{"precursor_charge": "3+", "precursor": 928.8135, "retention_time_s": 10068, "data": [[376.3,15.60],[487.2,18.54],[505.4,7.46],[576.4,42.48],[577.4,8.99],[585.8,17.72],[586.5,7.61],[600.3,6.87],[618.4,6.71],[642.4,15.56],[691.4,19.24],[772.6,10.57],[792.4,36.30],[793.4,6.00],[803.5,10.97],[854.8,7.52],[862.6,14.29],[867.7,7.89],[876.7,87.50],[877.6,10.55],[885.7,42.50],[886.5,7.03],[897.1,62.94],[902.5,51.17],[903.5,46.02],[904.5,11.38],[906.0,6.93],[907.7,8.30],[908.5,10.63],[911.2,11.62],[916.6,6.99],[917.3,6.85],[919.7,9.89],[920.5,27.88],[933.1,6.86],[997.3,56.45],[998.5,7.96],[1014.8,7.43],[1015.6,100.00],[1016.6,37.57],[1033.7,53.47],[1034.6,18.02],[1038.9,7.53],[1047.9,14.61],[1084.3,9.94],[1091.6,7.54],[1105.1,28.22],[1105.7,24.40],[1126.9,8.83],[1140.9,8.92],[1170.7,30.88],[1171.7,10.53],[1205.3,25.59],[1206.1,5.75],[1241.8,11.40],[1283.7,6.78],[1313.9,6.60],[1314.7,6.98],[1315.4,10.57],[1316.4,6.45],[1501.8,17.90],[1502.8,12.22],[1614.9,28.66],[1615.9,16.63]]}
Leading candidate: (tmt)-VC(cam)EGQVLPEMEIHLQTDAEK(tmt) [almost certain]
Mods: a TMT 6/10/11-plex tag on the N-terminus, carbamidomethylation on C2 and a TMT 6/10/11-plex tag on K20; Explained intensity: 72%; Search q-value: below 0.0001; Protein match: Heat shock protein 75 kDa, mitochondrial (Trap1, Q5XHZ0); Location: 134-153; Taxon: Rattus norvegicus; Measured neutral mass: 2783.419 Da
Assignments: 1015.6 [b7], 876.7 [b13^2], 997.3 [b15^2], 1033.7 [y7], 902.5 [b6], 885.7 [y13^2], 576.4 [y3], 1016.6 [b7 iso1], 792.4 [y5], 1170.7 [y8], 1614.9 [b12], 1105.1 [b17^2], 920.5 [y6], 1205.3 [b19^2], 691.4 [y4], 1034.6 [y7 iso1], 1501.8 [b11], 585.8 [y8^2], 1615.9 [b12 iso1], 376.3 [y1], 642.4 [y9^2], 1047.9 [b16^2], 1502.8 [b11 iso1], 1241.8 [b9], 803.5 [b5], 772.6 [y11^2], 1171.7 [y8 iso1], 1084.3 [y17^2], 577.4 [y3 iso1], 1140.9 [b18^2], 867.7 [b13-H2O^2], 505.4 [y2], 600.3 [b3-H2O], 1283.7 [y9], 618.4 [b3], 793.4 [y5 iso1]

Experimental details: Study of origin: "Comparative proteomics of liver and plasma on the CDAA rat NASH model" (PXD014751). The sample material stems from Rattus norvegicus. Conditions of this sample: strain: Han Wistar (RjHan:WI); time: 12 weeks on diet; diet: CDAA and CSAA animals mixed in one TMT plex. Protease used: trypsin. Spectra from Orbitrap Fusion Lumos, fragmentation method CID. Fragment m/z values are accurate only to about 0.5.